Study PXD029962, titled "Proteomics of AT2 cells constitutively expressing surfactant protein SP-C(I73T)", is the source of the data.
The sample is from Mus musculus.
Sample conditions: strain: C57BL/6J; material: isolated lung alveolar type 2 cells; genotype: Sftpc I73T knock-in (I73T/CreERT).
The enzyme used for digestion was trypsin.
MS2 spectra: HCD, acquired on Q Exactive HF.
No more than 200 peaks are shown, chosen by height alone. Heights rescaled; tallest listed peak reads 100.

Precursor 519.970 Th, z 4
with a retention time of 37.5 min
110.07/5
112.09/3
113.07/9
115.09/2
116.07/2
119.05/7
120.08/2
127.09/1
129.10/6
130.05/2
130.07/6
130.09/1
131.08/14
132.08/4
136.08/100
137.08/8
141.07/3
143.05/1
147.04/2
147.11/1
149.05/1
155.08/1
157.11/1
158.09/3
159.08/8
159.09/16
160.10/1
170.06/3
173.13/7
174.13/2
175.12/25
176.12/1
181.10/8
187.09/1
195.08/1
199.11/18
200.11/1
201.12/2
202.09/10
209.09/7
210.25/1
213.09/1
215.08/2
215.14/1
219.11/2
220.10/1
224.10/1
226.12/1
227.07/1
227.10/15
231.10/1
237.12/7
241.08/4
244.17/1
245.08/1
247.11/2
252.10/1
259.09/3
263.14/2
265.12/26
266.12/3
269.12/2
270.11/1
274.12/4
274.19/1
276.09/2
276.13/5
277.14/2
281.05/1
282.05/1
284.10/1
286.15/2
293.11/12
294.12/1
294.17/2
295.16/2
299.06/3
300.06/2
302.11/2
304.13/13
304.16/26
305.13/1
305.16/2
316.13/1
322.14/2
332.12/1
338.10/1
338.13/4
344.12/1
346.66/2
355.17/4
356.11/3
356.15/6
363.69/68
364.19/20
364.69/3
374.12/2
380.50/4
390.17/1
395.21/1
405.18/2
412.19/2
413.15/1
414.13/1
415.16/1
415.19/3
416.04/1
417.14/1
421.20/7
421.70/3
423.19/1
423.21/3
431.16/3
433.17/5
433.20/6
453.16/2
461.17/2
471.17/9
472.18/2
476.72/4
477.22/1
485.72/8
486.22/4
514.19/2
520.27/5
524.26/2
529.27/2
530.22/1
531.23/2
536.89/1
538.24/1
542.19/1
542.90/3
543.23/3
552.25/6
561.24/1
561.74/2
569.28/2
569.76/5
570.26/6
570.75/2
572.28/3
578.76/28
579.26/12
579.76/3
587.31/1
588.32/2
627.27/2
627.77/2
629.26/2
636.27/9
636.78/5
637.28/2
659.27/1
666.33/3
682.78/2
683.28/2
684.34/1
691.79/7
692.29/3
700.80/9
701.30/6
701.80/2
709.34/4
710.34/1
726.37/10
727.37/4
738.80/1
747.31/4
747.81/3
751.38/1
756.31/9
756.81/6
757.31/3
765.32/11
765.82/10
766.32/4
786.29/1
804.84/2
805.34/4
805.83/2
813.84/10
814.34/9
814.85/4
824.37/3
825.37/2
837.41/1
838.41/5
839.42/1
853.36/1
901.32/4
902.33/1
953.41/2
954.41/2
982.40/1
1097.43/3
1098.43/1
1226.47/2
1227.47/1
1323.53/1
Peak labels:
110.07: imm. H
112.09: imm. R-NH3
131.08: a2
136.08: imm. Y
137.08: imm. Y isotope
141.07: b2-H2O
157.11: y1-H2O
158.09: y1-NH3
159.08: b2
159.09: imm. W
160.10: imm. W isotope
175.12: y1
176.12: y1 isotope
199.11: internal EP-CO
200.11: internal EP-CO isotope
209.09: internal EP-H2O
227.07: internal ED-H2O
227.10: internal EP
231.10: internal EE-CO
237.12: internal TY-CO
241.08: internal EE-H2O
245.08: internal ED
247.11: internal TY-H2O
259.09: internal EE
265.12: internal TY
266.12: internal TY isotope
274.12: internal DW-CO
286.15: y2-H2O
293.11: internal YE
294.12: internal YE isotope
294.17: internal HR
295.16: y4++
302.11: internal DW
304.13: b3-H2O
304.16: y2
305.13: b3-H2O isotope
305.16: y2 isotope
316.13: internal WE
322.14: b3
338.13: internal EPE-H2O
355.17: y5-NH3++
356.11: internal EED-H2O
356.15: internal EPE
363.69: y5++
364.19: y5++ isotope
364.69: y5++ 2nd isotope
374.12: internal EED
390.17: internal YEP
412.19: y6-H2O++
413.15: internal EDW-H2O
415.19: y3-H2O
421.20: y6++
421.70: y6++ isotope
423.21: internal HRE
431.16: internal EDW
433.17: b4-H2O
433.20: y3
471.17: internal PEED
472.18: internal PEED isotope
476.72: y7-H2O++
477.22: y7-H2O++ isotope
485.72: y7++
486.22: y7++ isotope
530.22: b5-H2O
538.24: internal EDHR
542.90: y12+++
543.23: y12+++ isotope
552.25: internal HREE
569.76: y8-H2O++
572.28: y4-NH3
578.76: y8++
579.26: y8++ isotope
579.76: y8++ 2nd isotope
627.27: y9-H2O++
627.77: y9-NH3++
636.27: y9++
636.78: y9++ isotope
637.28: y9++ 2nd isotope
659.27: b6-H2O
691.79: y10-H2O++
692.29: y10-H2O++ isotope
700.80: y10++
701.30: y10++ isotope
701.80: y10++ 2nd isotope
709.34: y5-NH3
710.34: y5-NH3 isotope
726.37: y5
727.37: y5 isotope
756.31: y11-H2O++
756.81: y11-H2O++ isotope
757.31: y11-H2O++ 2nd isotope
765.32: y11++
765.82: y11++ isotope
766.32: y11++ 2nd isotope
786.29: internal PEEDWE
804.84: y12-H2O++
805.34: y12-NH3++
805.83: y12-NH3++ isotope
813.84: y12++
814.34: y12++ isotope
814.85: y12++ 2nd isotope
824.37: y6-NH3
825.37: y6-NH3 isotope
953.41: y7-NH3
954.41: y7-NH3 isotope
Possible sequences:
#1 GTYEPEEDWEDHREER [0.99]
Modified residues: none | Theoretical neutral mass: 2075.8457 Da | Intensity explained: 77% | From protein: Aquaporin-5 (Aqp5, Q9WTY4) | Residues: 241-256 | Observed mass: 2075.851 Da | Order not shown by the fragments: G1-T2